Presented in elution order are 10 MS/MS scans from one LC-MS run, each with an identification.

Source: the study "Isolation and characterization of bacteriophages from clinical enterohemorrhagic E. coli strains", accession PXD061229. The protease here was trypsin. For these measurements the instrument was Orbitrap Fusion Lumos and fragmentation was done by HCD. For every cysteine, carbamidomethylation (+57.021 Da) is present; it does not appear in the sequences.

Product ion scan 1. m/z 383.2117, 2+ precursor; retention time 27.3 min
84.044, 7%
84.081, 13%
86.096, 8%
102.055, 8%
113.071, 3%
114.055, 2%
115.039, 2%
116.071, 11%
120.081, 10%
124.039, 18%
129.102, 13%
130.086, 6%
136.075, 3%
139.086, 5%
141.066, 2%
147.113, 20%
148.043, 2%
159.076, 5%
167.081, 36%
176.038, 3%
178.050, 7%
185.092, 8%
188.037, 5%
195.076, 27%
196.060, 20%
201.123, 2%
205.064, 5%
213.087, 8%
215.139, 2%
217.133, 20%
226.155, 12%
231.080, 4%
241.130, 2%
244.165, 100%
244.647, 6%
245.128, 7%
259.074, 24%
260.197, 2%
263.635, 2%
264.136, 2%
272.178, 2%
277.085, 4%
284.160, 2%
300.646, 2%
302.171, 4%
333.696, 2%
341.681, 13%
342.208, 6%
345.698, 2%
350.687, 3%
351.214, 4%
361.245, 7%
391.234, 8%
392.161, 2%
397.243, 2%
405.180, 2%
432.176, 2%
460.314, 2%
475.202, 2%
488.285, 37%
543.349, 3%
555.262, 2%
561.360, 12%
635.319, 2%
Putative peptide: GM[Oxidation]TVTIK
Reliability: 0.90
Also possible: nothing close
Theoretical neutral mass: 764.4102 Da
Residues the ladder does not order: G1-M2
Ions assigned:
ion	m/z
y1	147.113
immonium K-NH3	84.081
y1-H2O	129.102
y5	561.360
immonium L/I	86.096
y3	361.245
y1-NH3	130.086
b2	205.064
p-CH4SO 2+	351.214
y5-H2O	543.349
y5-H2O 2+	272.178
y4	460.314
b4	405.180
y2	260.197
b2-CH4SO	141.066
y6-H2O 2+	345.698

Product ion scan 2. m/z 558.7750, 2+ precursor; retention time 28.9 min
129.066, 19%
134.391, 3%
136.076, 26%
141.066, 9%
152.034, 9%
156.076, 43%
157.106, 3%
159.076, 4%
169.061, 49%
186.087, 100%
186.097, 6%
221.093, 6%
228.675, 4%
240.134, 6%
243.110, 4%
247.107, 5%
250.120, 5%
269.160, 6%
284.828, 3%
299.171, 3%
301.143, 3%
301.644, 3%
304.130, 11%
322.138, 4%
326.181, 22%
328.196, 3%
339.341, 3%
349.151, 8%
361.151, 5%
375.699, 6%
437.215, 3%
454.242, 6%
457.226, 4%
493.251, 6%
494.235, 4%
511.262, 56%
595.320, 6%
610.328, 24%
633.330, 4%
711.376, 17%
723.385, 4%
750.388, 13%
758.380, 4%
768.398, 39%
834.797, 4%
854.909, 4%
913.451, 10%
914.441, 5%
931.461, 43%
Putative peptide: GQYGTVGQGLH
Reliability: 0.99
Also possible: nothing close
Theoretical neutral mass: 1115.5360 Da
Residues the ladder does not order: G1-Q2
Ions assigned:
ion	m/z
b2	186.087
y5	511.262
b2-NH3	169.061
y9	931.461
y1	156.076
y8	768.398
immonium Y	136.076
y6	610.328
y3	326.181
y7	711.376
y8-H2O	750.388
internal YGT-H2O	304.130
y9-H2O	913.451
internal GT-H2O	141.066
b3	349.151
y8-H2O 2+	375.699
internal YG	221.093
y2	269.160
y4	454.242
y9-NH3	914.441
internal GQG	243.110
internal YGT	322.138
internal GT	159.076
y9-H2O 2+	457.226
y5-NH3	494.235
y4-NH3	437.215
internal QGL	299.171

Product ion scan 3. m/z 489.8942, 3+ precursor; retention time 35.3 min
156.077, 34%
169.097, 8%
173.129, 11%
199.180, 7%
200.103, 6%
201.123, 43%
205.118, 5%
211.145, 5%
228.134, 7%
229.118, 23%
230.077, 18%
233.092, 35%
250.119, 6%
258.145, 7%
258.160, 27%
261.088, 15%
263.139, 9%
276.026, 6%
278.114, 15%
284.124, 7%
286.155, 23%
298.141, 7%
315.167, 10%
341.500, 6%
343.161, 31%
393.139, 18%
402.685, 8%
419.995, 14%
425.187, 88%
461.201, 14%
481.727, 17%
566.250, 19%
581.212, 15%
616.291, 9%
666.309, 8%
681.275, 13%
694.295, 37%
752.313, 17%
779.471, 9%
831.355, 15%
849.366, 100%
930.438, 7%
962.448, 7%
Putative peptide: YNDIIPADHCLH
Reliability: 0.99
Also possible: nothing close
Theoretical neutral mass: 1466.6612 Da
Residues the ladder does not order: Y1-N2, H9-L11
Ions assigned:
ion	m/z
y7	849.366
y7 2+	425.187
internal DI-CO	201.123
internal PADHCL	694.295
y1	156.077
internal NDI	343.161
internal DI	229.118
y4	566.250
internal ND	230.077
b3	393.139
y8 2+	481.727
y6	752.313
internal PADHC	581.212
b2	278.114
b2-NH3	261.088
y7-H2O	831.355
y5	681.275
internal PA	169.097
internal PAD	284.124
y8	962.448
a2	250.119
internal IP	211.145

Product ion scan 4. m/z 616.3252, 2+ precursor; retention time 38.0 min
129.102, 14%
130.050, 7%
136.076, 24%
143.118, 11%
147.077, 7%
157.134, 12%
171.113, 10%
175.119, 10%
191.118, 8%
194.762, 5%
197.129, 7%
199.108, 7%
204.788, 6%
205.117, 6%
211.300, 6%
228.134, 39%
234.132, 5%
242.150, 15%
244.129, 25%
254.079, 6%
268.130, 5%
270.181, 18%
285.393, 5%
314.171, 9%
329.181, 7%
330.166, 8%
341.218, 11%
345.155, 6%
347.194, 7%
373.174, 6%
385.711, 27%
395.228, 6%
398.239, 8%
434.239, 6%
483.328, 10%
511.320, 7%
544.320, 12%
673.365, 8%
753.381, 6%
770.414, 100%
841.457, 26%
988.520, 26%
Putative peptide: SGVFAPELQQR
Reliability: 0.99
Also possible: nothing close
Theoretical neutral mass: 1230.6357 Da
Residues the ladder does not order: S1-V3, L8-Q10
Ions assigned:
ion	m/z
y6	770.414
y6 2+	385.711
y7	841.457
y8	988.520
b3	244.129
internal LQ	242.150
y4	544.320
y1	175.119
y5	673.365
y6-NH3	753.381

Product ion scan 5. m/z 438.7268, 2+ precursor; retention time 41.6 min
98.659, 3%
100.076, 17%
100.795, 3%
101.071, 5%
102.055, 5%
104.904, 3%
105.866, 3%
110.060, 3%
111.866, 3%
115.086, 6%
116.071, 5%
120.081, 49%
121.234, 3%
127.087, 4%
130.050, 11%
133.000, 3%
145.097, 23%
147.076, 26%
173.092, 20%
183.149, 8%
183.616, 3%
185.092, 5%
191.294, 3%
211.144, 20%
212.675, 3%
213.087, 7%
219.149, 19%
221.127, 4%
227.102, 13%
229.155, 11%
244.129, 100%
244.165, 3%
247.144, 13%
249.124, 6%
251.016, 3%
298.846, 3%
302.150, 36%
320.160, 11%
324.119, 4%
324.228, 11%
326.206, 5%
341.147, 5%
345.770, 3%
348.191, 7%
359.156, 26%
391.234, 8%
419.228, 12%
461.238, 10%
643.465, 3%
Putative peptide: ATFVVDPQ
Reliability: 0.99
Also possible: nothing close
Theoretical neutral mass: 875.4389 Da
Residues the ladder does not order: A1-T2
Ions assigned:
ion	m/z
y2	244.129
immonium F	120.081
b3-H2O	302.150
y1	147.076
y3	359.156
a2	145.097
b2	173.092
internal FV-CO	219.149
internal FV	247.144
y2-NH3	227.102
b4	419.228
b3	320.160
y1-NH3	130.050
internal FVVD	461.238
a4	391.234
internal DP	213.087
internal TFV	348.191
internal TF	249.124
immonium Q	101.071
internal DP-CO	185.092
y3-H2O	341.147
internal TF-CO	221.127

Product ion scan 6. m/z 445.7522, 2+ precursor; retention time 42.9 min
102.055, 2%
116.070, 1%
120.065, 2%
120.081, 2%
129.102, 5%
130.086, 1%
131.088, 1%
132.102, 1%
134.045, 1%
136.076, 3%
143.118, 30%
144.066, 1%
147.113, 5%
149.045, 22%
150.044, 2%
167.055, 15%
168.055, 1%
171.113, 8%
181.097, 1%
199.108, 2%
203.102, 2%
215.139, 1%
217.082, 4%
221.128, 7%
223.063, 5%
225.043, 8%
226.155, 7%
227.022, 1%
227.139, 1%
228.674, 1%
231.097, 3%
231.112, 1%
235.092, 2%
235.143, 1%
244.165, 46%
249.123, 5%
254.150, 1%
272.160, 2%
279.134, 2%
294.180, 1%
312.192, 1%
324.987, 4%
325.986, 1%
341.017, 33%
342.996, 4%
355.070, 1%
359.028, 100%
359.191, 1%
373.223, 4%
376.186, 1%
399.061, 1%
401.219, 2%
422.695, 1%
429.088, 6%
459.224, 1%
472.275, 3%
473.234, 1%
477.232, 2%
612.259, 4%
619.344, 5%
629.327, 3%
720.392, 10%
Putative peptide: GLTFLDPK
Reliability: 0.99
Also possible: nothing close
Theoretical neutral mass: 889.4909 Da
Residues the ladder does not order: G1-L2
Ions assigned:
ion	m/z
y2	244.165
a2	143.118
y6	720.392
b2	171.113
y2-H2O	226.155
y5	619.344
y1	147.113
y1-H2O	129.102
b6-H2O	629.327
y4	472.275
immonium F	120.081
internal TFLD	477.232
b3	272.160
b4-H2O	401.219
b3-H2O	254.150
internal FLD	376.186
y2-NH3	227.139
y3	359.191
y1-NH3	130.086

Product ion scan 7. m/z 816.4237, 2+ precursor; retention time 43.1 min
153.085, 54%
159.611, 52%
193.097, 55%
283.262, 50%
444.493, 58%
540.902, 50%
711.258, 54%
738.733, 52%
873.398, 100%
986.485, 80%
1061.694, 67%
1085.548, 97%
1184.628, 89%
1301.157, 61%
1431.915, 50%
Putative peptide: GYNLVVLDSQNNPAK
Reliability: 0.90
Also possible: nothing close
Theoretical neutral mass: 1630.8315 Da
Residues the ladder does not order: G1-L4, D8-K15
Ions assigned:
ion	m/z
y8	873.398
y10	1085.548
y11	1184.628
y9	986.485
a2	193.097

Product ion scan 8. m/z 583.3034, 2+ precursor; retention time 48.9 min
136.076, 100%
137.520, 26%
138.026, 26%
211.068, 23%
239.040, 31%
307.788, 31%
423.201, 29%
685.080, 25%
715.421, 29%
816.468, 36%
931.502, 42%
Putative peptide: YADTWQLLR
Reliability: 0.90
Also possible: nothing close
Theoretical neutral mass: 1164.5928 Da
Residues the ladder does not order: Y1-A2, W5-R9
Ions assigned:
ion	m/z
immonium Y	136.076
y7	931.502
y6	816.468
y5	715.421

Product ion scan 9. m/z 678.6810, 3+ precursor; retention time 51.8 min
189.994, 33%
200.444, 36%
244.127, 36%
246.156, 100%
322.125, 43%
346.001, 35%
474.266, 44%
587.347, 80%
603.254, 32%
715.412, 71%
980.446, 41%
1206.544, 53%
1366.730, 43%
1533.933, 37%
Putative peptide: WLAEHIDDPEIQIIDAR
Reliability: 0.90
Also possible: nothing close
Theoretical neutral mass: 2033.0218 Da
Residues the ladder does not order: W1-D8, P9-E10, I14-D15, A16-R17
Ions assigned:
ion	m/z
y2	246.156
y5	587.347
y6	715.412
b10	1206.544
y4	474.266
b8	980.446

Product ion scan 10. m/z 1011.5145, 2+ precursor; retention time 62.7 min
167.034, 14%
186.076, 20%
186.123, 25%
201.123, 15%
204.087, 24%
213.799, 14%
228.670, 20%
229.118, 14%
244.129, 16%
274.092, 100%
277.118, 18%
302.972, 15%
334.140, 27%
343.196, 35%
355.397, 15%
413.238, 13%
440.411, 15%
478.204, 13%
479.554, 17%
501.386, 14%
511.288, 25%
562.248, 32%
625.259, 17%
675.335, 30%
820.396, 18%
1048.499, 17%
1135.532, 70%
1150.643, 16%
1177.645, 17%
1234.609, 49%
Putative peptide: DLFEGLLVSDLDGHPAPGVA
Reliability: 0.90
Also possible: nothing close
Theoretical neutral mass: 2021.0106 Da
Residues the ladder does not order: D1-L2, F3-G5, D10-L11, D12-H14, P15-A16, P17-A20
Ions assigned:
ion	m/z
y12	1135.532
y13	1234.609
y4	343.196
b5	562.248
b6	675.335
internal FEG	334.140
y6	511.288
internal FE	277.118
y9	820.396
y11	1048.499
a2	201.123
b2	229.118
internal EGLL	413.238